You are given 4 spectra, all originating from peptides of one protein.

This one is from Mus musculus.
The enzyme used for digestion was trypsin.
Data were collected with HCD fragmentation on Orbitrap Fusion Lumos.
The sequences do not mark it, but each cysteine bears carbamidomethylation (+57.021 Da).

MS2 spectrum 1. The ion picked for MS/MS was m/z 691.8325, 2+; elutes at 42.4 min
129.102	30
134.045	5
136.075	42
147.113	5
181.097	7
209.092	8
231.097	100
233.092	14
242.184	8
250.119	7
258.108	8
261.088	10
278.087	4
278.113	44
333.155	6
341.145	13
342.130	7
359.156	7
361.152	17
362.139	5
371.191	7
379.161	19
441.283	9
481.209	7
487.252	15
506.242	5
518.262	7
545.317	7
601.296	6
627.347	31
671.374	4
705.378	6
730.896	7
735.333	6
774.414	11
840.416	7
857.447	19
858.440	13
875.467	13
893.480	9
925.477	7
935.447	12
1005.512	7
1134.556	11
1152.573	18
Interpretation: YNTFGEALKQPD, probability 0.99
Ion assignments:
134.045 y1
231.097 y2
359.156 y3
487.252 y4
671.374 y6
857.447 y8
278.113 b2
379.161 b3
1152.573 b10
341.145 y3-H2O
342.130 y3-NH3
840.416 y8-NH3
601.296 y11-H2O 2+
261.088 b2-NH3
361.152 b3-H2O
362.139 b3-NH3
1134.556 b10-H2O
250.119 a2
242.184 int(LK)
258.108 int(GEA)
371.191 int(GEAL)
441.283 int(ALKQ)
136.075 Y immonium

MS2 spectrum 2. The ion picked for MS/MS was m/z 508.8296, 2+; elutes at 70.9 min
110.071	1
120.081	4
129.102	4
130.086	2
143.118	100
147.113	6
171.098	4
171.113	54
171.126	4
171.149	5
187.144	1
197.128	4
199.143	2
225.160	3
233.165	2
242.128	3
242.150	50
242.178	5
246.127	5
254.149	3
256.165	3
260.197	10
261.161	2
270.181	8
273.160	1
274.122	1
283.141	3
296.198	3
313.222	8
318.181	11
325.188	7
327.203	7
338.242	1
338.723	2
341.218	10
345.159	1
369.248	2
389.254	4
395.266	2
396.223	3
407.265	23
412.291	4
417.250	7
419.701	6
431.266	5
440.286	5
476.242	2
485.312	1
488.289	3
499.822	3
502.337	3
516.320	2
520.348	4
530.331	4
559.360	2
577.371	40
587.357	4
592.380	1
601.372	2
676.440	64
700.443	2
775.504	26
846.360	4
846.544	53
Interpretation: GIAVVGIFLK, probability 0.99
Ion assignments:
147.113 y1
260.197 y2
407.265 y3
520.348 y4
577.371 y5
676.440 y6
338.723 y6 2+
775.504 y7
846.544 y8
171.113 b2
242.150 b3
341.218 b4
440.286 b5
129.102 y1-H2O
130.086 y1-NH3
389.254 y3-H2O
502.337 y4-H2O
592.380 b7-H2O
143.118 a2
313.222 a4
412.291 a5
499.822 parent-H2O 2+
171.149 int(VV-CO)
199.143 int(VV)
233.165 int(IF-CO)
256.165 int(VVG)
261.161 int(IF)
270.181 int(AVV)
318.181 int(GIF)
327.203 int(AVVG)
369.248 int(VVGI)
417.250 int(VGIF)
431.266 int(GIFL)
120.081 F immonium

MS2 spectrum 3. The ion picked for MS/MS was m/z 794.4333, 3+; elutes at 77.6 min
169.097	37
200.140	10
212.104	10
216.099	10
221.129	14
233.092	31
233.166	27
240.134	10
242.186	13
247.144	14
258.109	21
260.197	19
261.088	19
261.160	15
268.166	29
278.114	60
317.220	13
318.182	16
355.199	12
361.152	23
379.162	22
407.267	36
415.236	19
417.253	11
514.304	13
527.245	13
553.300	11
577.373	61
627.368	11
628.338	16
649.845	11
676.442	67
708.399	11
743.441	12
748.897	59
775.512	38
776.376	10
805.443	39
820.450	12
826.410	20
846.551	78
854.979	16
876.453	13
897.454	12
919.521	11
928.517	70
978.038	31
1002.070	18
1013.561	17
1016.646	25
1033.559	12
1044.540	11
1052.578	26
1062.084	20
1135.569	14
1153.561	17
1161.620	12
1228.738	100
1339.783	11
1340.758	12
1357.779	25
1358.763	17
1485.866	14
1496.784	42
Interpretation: YNTFGEALKQ(deam)PDGIAVVGIFLK, probability 0.99
Ion assignments:
260.197 y2
407.267 y3
577.373 y5
676.442 y6
775.512 y7
846.551 y8
1016.646 y10
1228.738 y12
1357.779 y13
1485.866 y14
743.441 y14 2+
1002.070 y19 2+
1052.578 y20 2+
278.114 b2
379.162 b3
1153.561 b10
242.186 y2-H2O
1339.783 y13-H2O
1340.758 y13-NH3
919.521 y18-H2O 2+
261.088 b2-NH3
361.152 b3-H2O
216.099 int(NT)
233.166 int(IF-CO)
258.109 int(GEA)
261.160 int(IF)
318.182 int(GIF)
355.199 int(KQ(deam)P)
417.253 int(VGIF)
553.300 int(PDGIAV)

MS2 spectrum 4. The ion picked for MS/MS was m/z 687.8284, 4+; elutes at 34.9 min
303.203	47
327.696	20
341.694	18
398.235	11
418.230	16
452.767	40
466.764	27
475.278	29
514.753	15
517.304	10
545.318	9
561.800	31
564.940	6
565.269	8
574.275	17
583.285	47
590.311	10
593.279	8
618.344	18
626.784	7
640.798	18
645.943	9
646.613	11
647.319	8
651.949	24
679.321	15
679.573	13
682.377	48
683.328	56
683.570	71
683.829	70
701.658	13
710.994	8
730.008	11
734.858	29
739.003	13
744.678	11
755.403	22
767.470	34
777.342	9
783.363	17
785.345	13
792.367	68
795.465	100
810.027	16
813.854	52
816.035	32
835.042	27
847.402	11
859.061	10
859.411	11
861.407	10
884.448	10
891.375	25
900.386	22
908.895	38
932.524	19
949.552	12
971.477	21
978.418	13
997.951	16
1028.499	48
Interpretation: LRQFHLHW(kyn)GSSDDHGSEHTVDGVK, probability 0.90
Ion assignments:
303.203 y3
418.230 y4
517.304 y5
618.344 y6
755.403 y7
884.448 y8
971.477 y9
1028.499 y10
514.753 y10 2+
583.285 y11 2+
640.798 y12 2+
785.345 y15 2+
813.854 y16 2+
908.895 y17 2+
651.949 y18 3+
545.318 b4
682.377 b5
341.694 b5 2+
795.465 b6
398.235 b6 2+
932.524 b7
466.764 b7 2+
561.800 b8 2+
590.311 b9 2+
734.858 b12 2+
792.367 b13 2+
574.275 b14 3+
593.279 b15 3+
710.994 b18 3+
744.678 b19 3+
816.035 b21 3+
835.042 b22 3+
900.386 y17-NH3 2+
783.363 b13-H2O 2+
767.470 a6
683.328 parent-H2O 4+
683.570 parent-NH3 4+

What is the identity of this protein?
Carbonic anhydrase 3 (Ca3, P16015).

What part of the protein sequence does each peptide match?
LRQFHLHWGSSDDHGSEHTVDGVK (90-113), YNTFGEALKQPD (127-138), YNTFGEALKQPDGIAVVGIFLK (127-148), GIAVVGIFLK (139-148).

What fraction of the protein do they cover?
18%, that is 46 of 260 residues.